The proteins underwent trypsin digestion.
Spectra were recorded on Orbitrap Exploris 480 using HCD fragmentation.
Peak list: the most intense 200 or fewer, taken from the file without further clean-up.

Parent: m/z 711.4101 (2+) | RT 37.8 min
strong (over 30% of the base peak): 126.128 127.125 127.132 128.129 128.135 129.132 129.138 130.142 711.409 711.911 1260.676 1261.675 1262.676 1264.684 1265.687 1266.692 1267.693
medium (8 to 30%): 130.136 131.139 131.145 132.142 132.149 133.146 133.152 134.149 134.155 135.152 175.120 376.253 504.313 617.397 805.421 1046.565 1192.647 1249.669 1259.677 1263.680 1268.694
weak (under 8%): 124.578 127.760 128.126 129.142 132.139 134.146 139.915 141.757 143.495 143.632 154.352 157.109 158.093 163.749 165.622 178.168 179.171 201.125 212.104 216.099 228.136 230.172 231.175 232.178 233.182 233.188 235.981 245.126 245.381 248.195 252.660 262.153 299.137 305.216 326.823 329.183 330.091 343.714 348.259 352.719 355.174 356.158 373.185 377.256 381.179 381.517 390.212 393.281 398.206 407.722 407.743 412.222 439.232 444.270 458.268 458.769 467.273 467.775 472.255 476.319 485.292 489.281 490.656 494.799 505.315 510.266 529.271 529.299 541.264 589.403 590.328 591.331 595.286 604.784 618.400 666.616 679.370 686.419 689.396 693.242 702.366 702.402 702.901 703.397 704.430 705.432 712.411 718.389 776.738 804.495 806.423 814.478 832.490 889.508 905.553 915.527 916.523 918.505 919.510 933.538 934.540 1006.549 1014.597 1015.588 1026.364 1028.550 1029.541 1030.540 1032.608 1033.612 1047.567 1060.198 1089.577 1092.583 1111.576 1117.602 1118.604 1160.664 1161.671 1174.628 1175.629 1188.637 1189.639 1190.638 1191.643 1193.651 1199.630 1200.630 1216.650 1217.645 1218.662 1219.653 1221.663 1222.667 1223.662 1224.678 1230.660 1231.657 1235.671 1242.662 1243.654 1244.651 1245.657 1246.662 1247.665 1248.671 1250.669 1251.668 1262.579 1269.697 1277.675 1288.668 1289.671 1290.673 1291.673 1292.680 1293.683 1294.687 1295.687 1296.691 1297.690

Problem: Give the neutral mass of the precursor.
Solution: 1420.806 Da = 2 × (m/z − 1.00728).

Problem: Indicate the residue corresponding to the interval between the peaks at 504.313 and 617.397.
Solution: Gap of 113.084 observed, consistent with residue mass 113.084 for leucine or isoleucine (L/I).

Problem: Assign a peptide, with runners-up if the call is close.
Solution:
* [TMTpro]-AQLSQTVQSR (prob. 0.99)

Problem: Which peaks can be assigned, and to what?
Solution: 175.120 = y1, 262.153 = y2, 390.212 = y3, 489.281 = y4, 590.328 = y5, 718.389 = y6, 805.421 = y7, 918.505 = y8, 1046.565 = y9, 376.253 = b1, 504.313 = b2, 617.397 = b3, 704.430 = b4, 832.490 = b5, 933.538 = b6, 1032.608 = b7, 1160.664 = b8, 157.109 = y1-H2O, 158.093 = y1-NH3, 245.126 = y2-NH3, 373.185 = y3-NH3, 472.255 = y4-NH3, 1028.550 = y9-H2O, 1029.541 = y9-NH3, 686.419 = b4-H2O, 814.478 = b5-H2O, 915.527 = b6-H2O, 1014.597 = b7-H2O, 348.259 = a1, 476.319 = a2, 589.403 = a3, 804.495 = a5, 702.402 = precursor-H2O^2, 702.901 = precursor-NH3^2, 711.409 = precursor^2, 329.183 = int QLS, 305.216 = tag ion, 126.128 = reporter, 127.125 = reporter, 127.132 = reporter, 128.126 = reporter, 128.129 = reporter, 128.135 = reporter, 129.132 = reporter, 129.138 = reporter, 129.142 = reporter, 130.136 = reporter, 130.142 = reporter, 131.139 = reporter, 131.145 = reporter, 132.139 = reporter, 132.142 = reporter, 132.149 = reporter, 133.146 = reporter, 133.152 = reporter, 134.146 = reporter, 134.149 = reporter, 134.155 = reporter, 135.152 = reporter, 377.256 = b1 isotope, 505.315 = b2 isotope, 591.331 = y5 isotope, 618.400 = b3 isotope, 703.397 = precursor-NH3^2 isotope, 705.432 = b4 isotope, 711.911 = precursor^2 isotope, 712.411 = precursor^2 2nd isotope, 806.423 = y7 isotope, 916.523 = b6-H2O isotope, 919.510 = y8 isotope, 934.540 = b6 isotope, 1030.540 = y9-NH3 isotope, 1033.612 = b7 isotope, 1047.567 = y9 isotope, 1161.671 = b8 isotope

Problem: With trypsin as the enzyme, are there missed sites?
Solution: None were missed.

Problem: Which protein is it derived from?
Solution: Serine/threonine-protein phosphatase 4 regulatory subunit 4 (Ppp4r4, Q8C0Y0), residues 183 to 192.

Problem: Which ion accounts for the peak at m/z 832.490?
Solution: m/z 832.490: b5, the first 5 residues (AQLSQ), charge 1+.

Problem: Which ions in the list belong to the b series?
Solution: b1, b2, b3, b4, b5, b6, b7 and b8.